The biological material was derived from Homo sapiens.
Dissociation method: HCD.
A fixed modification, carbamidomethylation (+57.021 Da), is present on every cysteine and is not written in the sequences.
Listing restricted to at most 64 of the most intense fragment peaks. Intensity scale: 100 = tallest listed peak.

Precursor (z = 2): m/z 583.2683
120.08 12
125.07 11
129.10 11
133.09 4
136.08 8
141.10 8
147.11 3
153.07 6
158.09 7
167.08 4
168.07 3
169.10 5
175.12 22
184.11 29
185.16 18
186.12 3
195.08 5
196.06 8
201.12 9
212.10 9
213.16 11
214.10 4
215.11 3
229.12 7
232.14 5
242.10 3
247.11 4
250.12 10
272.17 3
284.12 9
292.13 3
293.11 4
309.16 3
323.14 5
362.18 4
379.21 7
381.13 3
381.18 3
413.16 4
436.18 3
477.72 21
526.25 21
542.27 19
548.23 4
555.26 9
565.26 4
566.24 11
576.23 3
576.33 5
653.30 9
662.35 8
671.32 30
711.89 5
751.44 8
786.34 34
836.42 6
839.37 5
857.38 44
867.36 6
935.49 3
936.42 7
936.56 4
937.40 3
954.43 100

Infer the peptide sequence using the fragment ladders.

Neutral precursor mass: 1164.522 Da, from m/z 583.2683 at charge 2+.

The y ions, taken from the C-terminus, build up from water plus a proton (19.018):
y1 175.12: +156.10 = R
y2 232.14: +57.02 = G
y3 379.21: +147.07 = F
y4 542.27: +163.06 = Y
y5 671.32: +129.05 = E
y6 786.34: +115.02 = D
y7 857.38: +71.04 = A
y8 954.43: +97.05 = P
Beyond the last y ion, up to the whole peptide (MH+): 211.10 = perhaps N + P (order unknown)

b series, N-terminal end first, starting from the mass of a proton (1.007):
b2 212.10: +211.09 = perhaps N + P (order unknown)
b3 309.16: +97.06 = P

Combined: {211.09}PADEYFGR. These steps give only the mass of each gap.

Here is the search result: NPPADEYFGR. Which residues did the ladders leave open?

Gap 211.09 -> NP (211.096)
Total: 1164.520 Da calculated, 1164.522 Da from the precursor.

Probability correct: 99%
Fragment assignments: y8+ (954.43), y7+ (857.38), y6+ (786.34), y5+ (671.32), a2+ (184.11), y1+ (175.12), y8++ (477.72), y9++ (526.25), y4+ (542.27), imm F (120.08), b2+ (212.10), y5-H2O+ (653.30), int PAD (284.12), int PA-CO (141.10), imm Y (136.08), y1-NH3+ (158.09), y8-H2O+ (936.42), y3+ (379.21), y2+ (232.14), int PA (169.10), b2-NH3+ (195.08), y7-H2O+ (839.37), b4-H2O+ (362.18), int EY (293.11), int PADEY (576.23), y2-NH3+ (215.11), b3+ (309.16), b3-NH3+ (292.13), y8-NH3+ (937.40), int PPAD (381.18)